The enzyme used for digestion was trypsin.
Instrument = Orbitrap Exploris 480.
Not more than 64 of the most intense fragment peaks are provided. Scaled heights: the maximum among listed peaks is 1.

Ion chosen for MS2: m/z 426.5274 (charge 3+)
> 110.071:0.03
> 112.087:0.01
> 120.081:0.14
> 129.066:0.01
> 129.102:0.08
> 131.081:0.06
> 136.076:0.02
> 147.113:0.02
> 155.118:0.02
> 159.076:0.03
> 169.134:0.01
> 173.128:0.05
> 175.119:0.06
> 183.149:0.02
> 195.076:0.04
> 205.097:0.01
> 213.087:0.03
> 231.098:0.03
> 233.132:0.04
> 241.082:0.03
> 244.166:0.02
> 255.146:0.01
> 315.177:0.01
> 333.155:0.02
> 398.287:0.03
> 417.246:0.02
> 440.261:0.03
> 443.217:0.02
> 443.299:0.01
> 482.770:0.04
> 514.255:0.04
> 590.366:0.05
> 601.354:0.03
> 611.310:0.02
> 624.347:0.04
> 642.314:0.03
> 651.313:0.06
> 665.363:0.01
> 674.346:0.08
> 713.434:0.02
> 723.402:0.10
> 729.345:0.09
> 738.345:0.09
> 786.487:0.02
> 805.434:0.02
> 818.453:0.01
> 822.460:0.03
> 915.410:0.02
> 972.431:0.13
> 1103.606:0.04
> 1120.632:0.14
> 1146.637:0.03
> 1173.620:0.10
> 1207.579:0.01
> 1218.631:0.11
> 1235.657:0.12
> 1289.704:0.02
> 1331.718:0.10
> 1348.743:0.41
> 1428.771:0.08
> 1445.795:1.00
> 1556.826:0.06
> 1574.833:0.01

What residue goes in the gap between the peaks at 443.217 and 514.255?
The peaks are 71.038 apart, matching alanine (A) with residue mass 71.037.

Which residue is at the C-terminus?
Arginine (R).

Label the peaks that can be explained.
* 175.119 = y1 +R
* 443.217 = y3 +HM
* 514.255 = y4 +A
* 642.314 = y5 +Q
* 729.345 = y6 +S
* 915.410 = y8 +GE
* 159.076 = b2 +SA
* 131.081 = a2
* 110.071 = imm(H)
* 112.087 = imm(R-NH3)
* 120.081 = imm(F)

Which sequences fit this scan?
SAFGGESQAHMR
Match probability: 99%
Also possible: n/a
Likely co-fragmented peptide: EEPIDRPSRPSPAPR [z=4] - y4 440.261, y6 624.347, y10 1120.632, y11 1235.657, y12 1348.743, y13 1445.795, y14 1574.833